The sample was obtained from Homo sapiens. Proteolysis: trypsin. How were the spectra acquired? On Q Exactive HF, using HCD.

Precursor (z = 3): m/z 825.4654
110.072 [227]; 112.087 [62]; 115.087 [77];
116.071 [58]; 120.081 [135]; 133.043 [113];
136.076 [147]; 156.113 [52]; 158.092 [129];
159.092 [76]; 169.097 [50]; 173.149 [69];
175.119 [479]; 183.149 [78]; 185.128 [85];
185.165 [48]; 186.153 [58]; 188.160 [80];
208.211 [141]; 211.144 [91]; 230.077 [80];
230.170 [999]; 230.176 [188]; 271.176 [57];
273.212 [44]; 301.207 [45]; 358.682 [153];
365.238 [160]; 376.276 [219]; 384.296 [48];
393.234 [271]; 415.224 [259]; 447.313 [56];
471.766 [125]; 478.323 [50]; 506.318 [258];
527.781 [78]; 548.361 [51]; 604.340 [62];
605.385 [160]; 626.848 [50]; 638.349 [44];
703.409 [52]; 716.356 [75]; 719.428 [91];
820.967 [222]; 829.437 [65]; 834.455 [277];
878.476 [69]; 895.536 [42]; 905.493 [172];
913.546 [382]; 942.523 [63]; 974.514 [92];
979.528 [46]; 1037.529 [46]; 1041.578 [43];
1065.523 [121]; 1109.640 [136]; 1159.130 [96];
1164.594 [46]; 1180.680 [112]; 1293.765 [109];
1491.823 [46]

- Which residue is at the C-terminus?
  R = arginine.

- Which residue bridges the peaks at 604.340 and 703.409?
  Difference 99.069, in line with valine (V) (residue mass 99.068).

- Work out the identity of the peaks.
  175.12 is y1; 604.34 is y6; 703.41 is y7; 913.55 is y9; 820.97 is y16++; 878.48 is y17++; 1041.58 is y20++; 393.23 is b1; 506.32 is b2; 605.39 is b3; 719.43 is b4; 834.46 is b5; 905.49 is b6; 1065.52 is b7; 1164.59 is b8; 158.09 is y1-NH3; 271.18 is y2-NH3; 895.54 is y9-H2O; 1109.64 is y11-NH3; 1180.68 is y12-NH3; 1293.77 is y13-NH3; 365.24 is a1; 478.32 is a2; 1037.53 is a7; 183.15 is internal PL-CO; 185.13 is internal LA; 211.14 is internal PL; 230.08 is internal ND; 112.09 is R-NH3 immonium; 133.04 is C(cam) immonium; 136.08 is Y immonium; 230.17 is cleaved tag

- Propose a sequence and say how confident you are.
  * (tmt)-YLVNDAC(cam)VLAGRPLVSASALR, probability 0.99